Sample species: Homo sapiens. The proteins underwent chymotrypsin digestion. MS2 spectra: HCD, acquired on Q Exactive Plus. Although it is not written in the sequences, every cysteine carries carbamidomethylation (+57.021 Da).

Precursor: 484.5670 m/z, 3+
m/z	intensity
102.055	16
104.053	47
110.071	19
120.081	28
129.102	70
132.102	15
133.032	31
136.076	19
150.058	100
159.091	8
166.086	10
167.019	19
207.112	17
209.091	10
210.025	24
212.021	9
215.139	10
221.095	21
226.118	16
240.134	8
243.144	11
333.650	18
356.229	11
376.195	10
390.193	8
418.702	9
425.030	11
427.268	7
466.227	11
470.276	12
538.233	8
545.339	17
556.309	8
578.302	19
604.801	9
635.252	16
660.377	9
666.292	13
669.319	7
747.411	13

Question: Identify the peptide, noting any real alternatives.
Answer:
* NKLAEKEETGMAM: 99%

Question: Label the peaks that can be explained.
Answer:
  102.055 Imm-E
  104.053 Imm-M
  150.058 y1
  221.095 y2
  226.118 b2-NH3
  243.144 b2
  356.229 b3
  427.268 b4
  556.309 b5
  669.319 y12^2

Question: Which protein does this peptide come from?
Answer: Protein-glutamine gamma-glutamyltransferase 2 (TGM2, P21980), residues 463 to 475.